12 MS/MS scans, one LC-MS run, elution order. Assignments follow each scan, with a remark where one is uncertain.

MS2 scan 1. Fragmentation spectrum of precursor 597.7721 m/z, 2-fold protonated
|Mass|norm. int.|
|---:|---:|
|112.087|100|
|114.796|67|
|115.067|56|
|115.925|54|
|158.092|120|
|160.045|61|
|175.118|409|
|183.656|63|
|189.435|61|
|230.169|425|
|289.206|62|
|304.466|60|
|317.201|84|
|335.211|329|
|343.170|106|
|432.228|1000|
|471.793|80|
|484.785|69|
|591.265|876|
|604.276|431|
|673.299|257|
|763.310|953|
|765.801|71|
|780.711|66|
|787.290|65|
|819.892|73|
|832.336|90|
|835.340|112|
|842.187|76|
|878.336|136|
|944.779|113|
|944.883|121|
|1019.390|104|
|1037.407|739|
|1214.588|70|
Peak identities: y1+ +R = 175.118; y5+ = 591.265; y7+ +GD = 763.310; y8+ +N(+0.98) = 878.336; b1+ +(+229.16)-S = 317.201; b2+ +N(+0.98) = 432.228; b4+ +GD = 604.276; b6+ +C(+57.02)A = 835.340; y1-NH3+ = 158.092; y3-NH3+ = 343.170; a1+ = 289.206; Imm-R-NH3 = 112.087; whole tag = 230.169
Ranking:
1) (+229.16)-SN(+0.98)GDC(+57.02)ANAR - 99%
Modifications: a TMT 6/10/11-plex tag on the N-terminus, deamidation on N2 and carbamidomethylation on C5; Stretches of unproven order: G3-D4, C5-A6, N7-A8

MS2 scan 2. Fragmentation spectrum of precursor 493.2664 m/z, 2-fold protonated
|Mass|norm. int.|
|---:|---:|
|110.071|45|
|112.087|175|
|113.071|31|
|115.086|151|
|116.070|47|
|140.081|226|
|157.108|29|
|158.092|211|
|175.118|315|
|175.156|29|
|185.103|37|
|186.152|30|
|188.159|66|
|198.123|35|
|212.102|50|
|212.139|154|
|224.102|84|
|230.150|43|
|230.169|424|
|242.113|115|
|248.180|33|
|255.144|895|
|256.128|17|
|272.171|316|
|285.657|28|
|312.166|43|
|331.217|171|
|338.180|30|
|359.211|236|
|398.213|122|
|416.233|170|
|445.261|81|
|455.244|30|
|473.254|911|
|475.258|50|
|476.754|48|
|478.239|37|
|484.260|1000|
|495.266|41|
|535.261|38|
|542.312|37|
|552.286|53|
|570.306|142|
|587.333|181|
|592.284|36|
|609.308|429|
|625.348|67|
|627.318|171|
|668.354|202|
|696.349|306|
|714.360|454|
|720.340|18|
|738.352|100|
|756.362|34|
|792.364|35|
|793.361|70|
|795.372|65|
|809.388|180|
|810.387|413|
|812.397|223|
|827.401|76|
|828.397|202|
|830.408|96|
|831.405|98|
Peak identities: y1+ +R = 175.118; y2+ +P = 272.171; y6+ = 627.318; b1+ +(+229.16)-E = 359.211; b2+ +G = 416.233; b3+ +G = 473.254; b5+ +P(+15.99)Q = 714.360; y1-H2O+ = 157.108; y1-NH3+ = 158.092; y2-NH3+ = 255.144; y4-H2O+ = 495.266; b3-H2O+ = 455.244; b5-H2O+ = 696.349; a1+ = 331.217; a3+ = 445.261; precursor-H2O++ = 484.260; internal-P(+15.99)Q = 242.113; Imm-R-NH3 = 112.087; whole tag = 230.169
Ranking:
1) (+229.16)-EGGP(+15.99)QPR - 60%

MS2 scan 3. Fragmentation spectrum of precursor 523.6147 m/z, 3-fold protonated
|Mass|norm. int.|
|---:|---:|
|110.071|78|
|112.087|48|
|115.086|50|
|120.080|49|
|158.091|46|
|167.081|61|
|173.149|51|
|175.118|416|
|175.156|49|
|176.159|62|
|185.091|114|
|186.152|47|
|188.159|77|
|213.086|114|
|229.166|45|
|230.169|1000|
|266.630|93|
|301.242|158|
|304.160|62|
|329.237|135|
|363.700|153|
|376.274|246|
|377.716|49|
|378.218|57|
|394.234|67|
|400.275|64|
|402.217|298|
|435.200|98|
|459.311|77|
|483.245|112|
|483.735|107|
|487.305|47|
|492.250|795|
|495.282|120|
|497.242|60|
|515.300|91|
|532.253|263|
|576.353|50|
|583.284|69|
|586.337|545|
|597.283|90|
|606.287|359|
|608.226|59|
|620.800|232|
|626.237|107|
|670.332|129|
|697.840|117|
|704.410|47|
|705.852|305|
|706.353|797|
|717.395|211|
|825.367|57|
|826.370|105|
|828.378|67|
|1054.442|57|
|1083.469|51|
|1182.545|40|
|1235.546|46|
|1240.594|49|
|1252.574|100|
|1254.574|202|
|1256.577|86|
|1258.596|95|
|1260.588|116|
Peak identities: y1+ +K(+229.16) = 376.274; y3+ +AE = 576.353; y4+ +Q = 704.410; y6++ +QE(+21.98) = 492.250; y9+ +AAD = 1240.594; y9++ = 620.800; b1+ +(+229.16)-V = 329.237; b2+ +A = 400.275; b4+ +AD = 586.337; y2-H2O+ = 487.305; y6-H2O++ = 483.245; y6-NH3++ = 483.735; a1+ = 301.242; whole tag = 230.169
Ranking:
1) (+229.16)-VAADQEQAEK(+229.16), carrying a sodium ion in place of a proton (+21.982 Da) at an undetermined site - 90%

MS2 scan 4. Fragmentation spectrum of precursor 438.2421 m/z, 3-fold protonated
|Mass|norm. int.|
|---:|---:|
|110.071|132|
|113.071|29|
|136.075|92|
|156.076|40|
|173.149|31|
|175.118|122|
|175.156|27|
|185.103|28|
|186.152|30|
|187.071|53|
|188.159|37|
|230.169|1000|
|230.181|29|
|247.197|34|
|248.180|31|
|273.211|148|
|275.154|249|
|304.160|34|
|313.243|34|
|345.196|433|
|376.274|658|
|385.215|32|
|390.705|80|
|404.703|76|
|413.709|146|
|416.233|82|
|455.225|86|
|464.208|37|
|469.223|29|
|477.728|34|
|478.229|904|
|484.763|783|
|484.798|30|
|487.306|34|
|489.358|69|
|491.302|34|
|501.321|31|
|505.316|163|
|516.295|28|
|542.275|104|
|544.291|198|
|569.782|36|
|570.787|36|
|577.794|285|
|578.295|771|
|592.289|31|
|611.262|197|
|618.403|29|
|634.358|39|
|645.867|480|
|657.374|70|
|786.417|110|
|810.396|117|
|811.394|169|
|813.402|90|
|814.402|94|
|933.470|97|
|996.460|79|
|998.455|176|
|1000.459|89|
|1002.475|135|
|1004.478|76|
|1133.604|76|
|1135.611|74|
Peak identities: y1+ +K(+229.16) = 376.274; y2+ +E = 505.316; y4++ +IE(+21.98) = 385.215; y6++ +AQ = 484.763; b1+ +(+229.16)-D = 345.196; b2+ +A = 416.233; b3+ +Q = 544.291; b4+ +I = 657.374; y2-H2O+ = 487.306; a3+ = 516.295; internal-AQIE(+21.98) = 464.208; whole tag = 230.169
Ranking:
1) (+229.16)-DAQIEEK(+229.16), carrying a sodium ion in place of a proton (+21.982 Da) at an undetermined site - 90%

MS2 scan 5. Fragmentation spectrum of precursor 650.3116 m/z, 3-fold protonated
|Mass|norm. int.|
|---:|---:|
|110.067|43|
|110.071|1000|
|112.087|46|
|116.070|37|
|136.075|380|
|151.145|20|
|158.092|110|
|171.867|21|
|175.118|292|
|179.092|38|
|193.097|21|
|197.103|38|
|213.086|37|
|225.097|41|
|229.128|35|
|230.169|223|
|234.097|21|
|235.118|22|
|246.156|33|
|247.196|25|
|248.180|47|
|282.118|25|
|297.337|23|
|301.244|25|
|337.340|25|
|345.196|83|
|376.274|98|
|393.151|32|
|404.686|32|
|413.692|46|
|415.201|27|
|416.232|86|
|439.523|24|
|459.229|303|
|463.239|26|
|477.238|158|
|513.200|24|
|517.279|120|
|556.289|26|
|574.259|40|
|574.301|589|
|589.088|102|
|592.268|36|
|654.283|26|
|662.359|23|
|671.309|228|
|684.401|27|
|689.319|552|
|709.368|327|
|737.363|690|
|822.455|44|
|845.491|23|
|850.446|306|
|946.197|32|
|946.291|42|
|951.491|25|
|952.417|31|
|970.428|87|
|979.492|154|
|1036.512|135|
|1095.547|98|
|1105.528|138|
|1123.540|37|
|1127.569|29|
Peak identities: -
Ranking: unidentified

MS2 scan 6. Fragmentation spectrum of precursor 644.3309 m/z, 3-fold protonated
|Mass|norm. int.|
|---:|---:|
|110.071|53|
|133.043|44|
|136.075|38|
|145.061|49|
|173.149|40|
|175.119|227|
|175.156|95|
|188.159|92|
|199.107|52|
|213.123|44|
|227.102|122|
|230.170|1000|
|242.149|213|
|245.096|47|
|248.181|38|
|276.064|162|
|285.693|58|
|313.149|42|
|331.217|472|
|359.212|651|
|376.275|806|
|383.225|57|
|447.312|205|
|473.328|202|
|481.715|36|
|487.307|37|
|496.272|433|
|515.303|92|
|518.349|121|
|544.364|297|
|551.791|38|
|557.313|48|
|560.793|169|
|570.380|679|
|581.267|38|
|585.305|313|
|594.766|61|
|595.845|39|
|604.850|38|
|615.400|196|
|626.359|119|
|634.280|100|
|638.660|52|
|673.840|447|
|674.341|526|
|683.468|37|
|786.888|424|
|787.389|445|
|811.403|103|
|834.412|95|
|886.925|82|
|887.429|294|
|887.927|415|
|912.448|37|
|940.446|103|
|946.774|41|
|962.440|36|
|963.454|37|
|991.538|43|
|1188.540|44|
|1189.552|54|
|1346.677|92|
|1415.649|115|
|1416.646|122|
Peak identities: y1+ +K(+229.16) = 376.275; y2+ +A = 447.312; y3+ +A = 518.349; y4+ +P = 615.400; y7+ +PE(+21.98)Q = 991.538; y7++ = 496.272; y8++ +E = 560.793; y10+ +PE = 1346.677; y10++ = 673.840; y12++ +PE = 786.888; b1+ +(+229.16)-E = 359.212; b3+ +PE = 585.305; b5+ +PE = 811.403; b6+ +E = 940.446; y8-H2O++ = 551.791; a1+ = 331.217; a3+ = 557.313; a6+ = 912.448; precursor-NH3+++ = 638.660; internal-PE-CO = 199.107; internal-PE = 227.102; whole tag = 230.170; y10++ isotope = 674.341; y12++ isotope = 787.389
Ranking:
1) (+229.16)-EPEPEEPEQPAAK(+229.16), carrying a sodium ion in place of a proton (+21.982 Da) at an undetermined site - 90%

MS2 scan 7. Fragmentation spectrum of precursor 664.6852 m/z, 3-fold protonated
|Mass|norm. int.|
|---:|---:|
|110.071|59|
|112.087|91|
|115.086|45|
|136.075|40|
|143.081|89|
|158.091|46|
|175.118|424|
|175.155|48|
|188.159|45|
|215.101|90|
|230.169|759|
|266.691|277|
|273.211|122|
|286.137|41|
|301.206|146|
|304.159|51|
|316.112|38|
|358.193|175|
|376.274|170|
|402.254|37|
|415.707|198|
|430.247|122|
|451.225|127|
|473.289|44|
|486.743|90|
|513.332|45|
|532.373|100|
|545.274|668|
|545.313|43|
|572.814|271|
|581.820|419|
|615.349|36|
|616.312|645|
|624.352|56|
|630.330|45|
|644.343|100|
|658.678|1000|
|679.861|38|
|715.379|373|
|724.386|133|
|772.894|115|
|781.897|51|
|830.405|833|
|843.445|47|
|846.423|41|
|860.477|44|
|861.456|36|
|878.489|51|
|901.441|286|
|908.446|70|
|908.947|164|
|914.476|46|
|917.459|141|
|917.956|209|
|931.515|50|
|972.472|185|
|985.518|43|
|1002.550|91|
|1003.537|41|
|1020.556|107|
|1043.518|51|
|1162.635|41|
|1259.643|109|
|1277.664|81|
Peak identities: -
Ranking: no peptide assigned

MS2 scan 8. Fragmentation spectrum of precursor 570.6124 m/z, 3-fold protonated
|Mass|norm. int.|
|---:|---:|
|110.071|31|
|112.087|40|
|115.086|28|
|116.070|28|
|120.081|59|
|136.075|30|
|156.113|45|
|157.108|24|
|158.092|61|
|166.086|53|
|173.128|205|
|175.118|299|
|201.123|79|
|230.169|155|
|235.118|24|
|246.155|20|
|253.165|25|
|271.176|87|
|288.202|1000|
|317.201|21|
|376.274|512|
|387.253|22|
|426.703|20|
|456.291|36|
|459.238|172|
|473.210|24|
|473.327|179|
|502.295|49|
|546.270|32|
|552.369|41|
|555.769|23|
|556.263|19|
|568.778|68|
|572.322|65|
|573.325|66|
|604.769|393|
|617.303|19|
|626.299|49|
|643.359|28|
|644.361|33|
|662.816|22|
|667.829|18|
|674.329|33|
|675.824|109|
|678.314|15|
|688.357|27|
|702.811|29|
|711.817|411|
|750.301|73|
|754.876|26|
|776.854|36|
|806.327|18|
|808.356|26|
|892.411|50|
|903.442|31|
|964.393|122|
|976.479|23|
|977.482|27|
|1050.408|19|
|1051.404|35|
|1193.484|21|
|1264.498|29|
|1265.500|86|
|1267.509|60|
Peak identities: y1+ +R = 175.118; y2+ +L = 288.202; y4+ +VD = 502.295; y13++ = 626.299; b3+ +(+229.16)-GGD = 459.238; b4+ +S = 546.270; b5+ +A = 617.303; b6+ +G = 674.329; y1-H2O+ = 157.108; y1-NH3+ = 158.092; y2-NH3+ = 271.176; y6-H2O+ = 678.314; Imm-R-NH3 = 112.087; whole tag = 230.169
Ranking:
1) (+229.16)-GGDSAGPSGVGDVDLR with a sodium ion in place of a proton (+21.982 Da) (unlocalised) - 40%

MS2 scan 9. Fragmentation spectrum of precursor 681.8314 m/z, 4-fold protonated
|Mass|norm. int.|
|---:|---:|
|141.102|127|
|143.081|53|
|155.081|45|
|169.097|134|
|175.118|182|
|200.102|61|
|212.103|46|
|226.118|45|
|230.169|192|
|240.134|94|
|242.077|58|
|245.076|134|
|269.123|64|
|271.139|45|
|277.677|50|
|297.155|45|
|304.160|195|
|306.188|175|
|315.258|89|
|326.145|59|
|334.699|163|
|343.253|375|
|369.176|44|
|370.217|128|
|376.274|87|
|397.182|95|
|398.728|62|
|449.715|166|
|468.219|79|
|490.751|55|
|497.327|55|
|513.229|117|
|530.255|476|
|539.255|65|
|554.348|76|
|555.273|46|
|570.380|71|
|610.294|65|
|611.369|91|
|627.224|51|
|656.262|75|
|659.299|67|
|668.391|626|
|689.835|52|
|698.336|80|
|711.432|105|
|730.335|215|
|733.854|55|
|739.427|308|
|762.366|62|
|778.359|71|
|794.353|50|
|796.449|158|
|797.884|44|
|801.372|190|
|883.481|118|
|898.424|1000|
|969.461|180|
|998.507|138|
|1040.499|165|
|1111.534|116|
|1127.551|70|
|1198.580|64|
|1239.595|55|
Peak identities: y1+ +R = 175.118; y2+ +E = 304.160; y4+ +PE = 530.255; y5+ +E = 659.299; y6+ +A = 730.335; y7+ +A = 801.372; y8+ +P = 898.424; y8++ = 449.715; y9+ +A = 969.461; y10+ +A = 1040.499; y11+ +A = 1111.534; y13+ +GA = 1239.595; b1+ +(+229.16)-L = 343.253; b3+ +PG = 497.327; b4+ +G = 554.348; b5+ +G = 611.369; b6+ +G = 668.391; b7+ +A = 739.427; b8+ +G = 796.449; b9+ +S = 883.481; b10+ +D = 998.507; b11+ +E = 1127.551; b12+ +A = 1198.580; y4-NH3+ = 513.229; a1+ = 315.258; a7+ = 711.432; internal-AP-CO = 141.102; internal-AA = 143.081; internal-PG = 155.081; internal-AP = 169.097; internal-AGA = 200.102; internal-PGG = 212.103; internal-AAP = 240.134; internal-DE = 245.076; internal-PGGG = 269.123; internal-AGAA = 271.139; internal-PGGGG = 326.145; internal-PAAE = 369.176; internal-PGGGGA = 397.182; whole tag = 230.169
Ranking:
1) (+229.16)-LPGGGGAGSDEAGTGAGAAAAPAAEPEER with an M+1 precursor - 99%
Modifications: a TMT 6/10/11-plex tag on the N-terminus; Stretches of unproven order: P2-G3, G13-A16, G17-A18, P26-E27

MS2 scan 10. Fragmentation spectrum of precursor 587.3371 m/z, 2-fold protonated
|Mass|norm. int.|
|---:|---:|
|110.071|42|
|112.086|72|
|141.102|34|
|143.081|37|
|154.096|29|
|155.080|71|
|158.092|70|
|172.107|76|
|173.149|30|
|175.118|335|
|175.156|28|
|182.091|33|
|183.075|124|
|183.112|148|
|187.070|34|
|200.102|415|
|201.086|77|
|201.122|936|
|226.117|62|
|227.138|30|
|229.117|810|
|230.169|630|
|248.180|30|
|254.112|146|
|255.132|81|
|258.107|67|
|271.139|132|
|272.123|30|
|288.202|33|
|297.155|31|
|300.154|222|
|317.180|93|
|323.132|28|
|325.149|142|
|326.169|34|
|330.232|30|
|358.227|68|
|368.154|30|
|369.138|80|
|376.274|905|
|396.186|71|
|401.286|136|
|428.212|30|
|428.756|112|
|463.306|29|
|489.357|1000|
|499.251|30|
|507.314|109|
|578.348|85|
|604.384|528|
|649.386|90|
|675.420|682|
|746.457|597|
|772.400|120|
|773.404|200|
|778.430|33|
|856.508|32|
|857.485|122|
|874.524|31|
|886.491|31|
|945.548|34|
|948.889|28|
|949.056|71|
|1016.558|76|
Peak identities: y1+ +K(+229.16) = 376.274; y2+ +L = 489.357; y3+ +D = 604.384; y4+ +A = 675.420; y5+ +A = 746.457; y7+ +AQ = 945.548; b2+ +DL = 229.117; b3+ +A = 300.154; b4+ +Q = 428.212; b5+ +A = 499.251; y6-H2O+ = 856.508; y6-NH3+ = 857.485; y6-H2O++ = 428.756; a2+ = 201.122; internal-AA = 143.081; internal-AQ-CO = 172.107; internal-AD = 187.070; internal-AQ = 200.102; internal-AAD = 258.107; internal-AQA = 271.139; whole tag = 230.169
Ranking:
1) DLAQAADLK(+229.16) - 99%
Modifications: a TMT 6/10/11-plex tag on K9; Stretches of unproven order: D1-L2

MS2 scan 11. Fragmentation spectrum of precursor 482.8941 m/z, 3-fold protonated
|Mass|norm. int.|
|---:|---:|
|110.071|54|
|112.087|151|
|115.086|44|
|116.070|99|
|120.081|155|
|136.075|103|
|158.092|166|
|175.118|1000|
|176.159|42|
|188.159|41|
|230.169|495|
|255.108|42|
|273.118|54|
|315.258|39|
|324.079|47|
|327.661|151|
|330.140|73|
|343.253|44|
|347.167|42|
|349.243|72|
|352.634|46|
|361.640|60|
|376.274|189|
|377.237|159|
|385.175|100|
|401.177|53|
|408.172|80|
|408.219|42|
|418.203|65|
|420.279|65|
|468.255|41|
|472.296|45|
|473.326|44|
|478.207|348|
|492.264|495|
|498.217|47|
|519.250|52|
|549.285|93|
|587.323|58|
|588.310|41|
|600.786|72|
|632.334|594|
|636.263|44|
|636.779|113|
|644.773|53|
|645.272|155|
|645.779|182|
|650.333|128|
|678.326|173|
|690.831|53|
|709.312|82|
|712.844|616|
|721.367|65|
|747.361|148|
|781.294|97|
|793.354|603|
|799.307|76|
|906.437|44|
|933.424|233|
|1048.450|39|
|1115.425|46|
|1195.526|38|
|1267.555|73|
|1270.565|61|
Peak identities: y1+ +R = 175.118; y3+ +GD = 347.167; y4+ +A = 418.203; y5+ +T = 519.250; y6+ +L = 632.334; y7++ +D(+21.98) = 385.175; y9++ +GE = 478.207; b1+ +(+229.16)-F = 377.237; b2+ +D = 492.264; b3+ +G = 549.285; b4+ +E = 678.326; y1-NH3+ = 158.092; y2-NH3+ = 273.118; y3-NH3+ = 330.140; y4-NH3+ = 401.177; a1+ = 349.243; a4+ = 650.333; internal-GED(+21.98) = 324.079; Imm-R-NH3 = 112.087; Imm-F = 120.081; whole tag = 230.169
Ranking:
1) (+229.16)-FDGEDLTAGDR with a sodium ion in place of a proton (+21.982 Da) (unlocalised) - 90%

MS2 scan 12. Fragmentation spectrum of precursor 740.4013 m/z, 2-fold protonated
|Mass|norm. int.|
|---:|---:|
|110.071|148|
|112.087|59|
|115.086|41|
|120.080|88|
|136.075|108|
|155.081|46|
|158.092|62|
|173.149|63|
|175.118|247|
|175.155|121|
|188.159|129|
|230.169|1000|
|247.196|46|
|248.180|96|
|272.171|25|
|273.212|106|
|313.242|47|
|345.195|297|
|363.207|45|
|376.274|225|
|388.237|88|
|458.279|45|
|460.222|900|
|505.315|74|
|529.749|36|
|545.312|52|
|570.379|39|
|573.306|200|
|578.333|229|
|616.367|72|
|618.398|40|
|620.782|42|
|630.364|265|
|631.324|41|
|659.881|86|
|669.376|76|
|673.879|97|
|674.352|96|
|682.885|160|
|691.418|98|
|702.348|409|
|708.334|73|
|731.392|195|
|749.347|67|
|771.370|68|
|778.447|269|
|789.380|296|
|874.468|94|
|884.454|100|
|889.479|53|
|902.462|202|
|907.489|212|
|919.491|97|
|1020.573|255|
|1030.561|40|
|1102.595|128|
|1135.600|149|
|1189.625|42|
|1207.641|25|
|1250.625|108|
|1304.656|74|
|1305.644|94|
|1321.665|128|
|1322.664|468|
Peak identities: y3+ +K(+229.16)SD = 578.333; y4+ +L = 691.418; y5+ +S = 778.447; y6+ +E = 907.489; y7+ +I = 1020.573; y8+ +D = 1135.600; b1+ +(+229.16)-D = 345.195; b2+ +D = 460.222; b3+ +I = 573.306; b4+ +E = 702.348; b5+ +S = 789.380; b6+ +L = 902.462; b7++ +K(+229.16) = 630.364; b8++ +S = 673.879; y6-H2O+ = 889.479; b5-H2O+ = 771.370; b6-H2O+ = 884.454; a3+ = 545.312; a4+ = 674.352; a6+ = 874.468; precursor-H2O++ = 731.392; whole tag = 230.169
Ranking:
1) (+229.16)-DDIESLK(+229.16)SD - 99%
Modifications: a TMT 6/10/11-plex tag on the N-terminus and a TMT 6/10/11-plex tag on K7; Stretches of unproven order: none

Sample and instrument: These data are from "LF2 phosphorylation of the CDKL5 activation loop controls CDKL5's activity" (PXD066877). Sampled organism(s): Chlamydomonas reinhardtii. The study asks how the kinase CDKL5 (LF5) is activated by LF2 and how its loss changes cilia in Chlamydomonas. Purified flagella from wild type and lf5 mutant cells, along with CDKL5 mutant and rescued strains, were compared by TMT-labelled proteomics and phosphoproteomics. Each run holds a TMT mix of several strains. Sample conditions: method: TMT 6-plex, Q Exactive Plus. Cleaved with trypsin. The fragments were produced by HCD.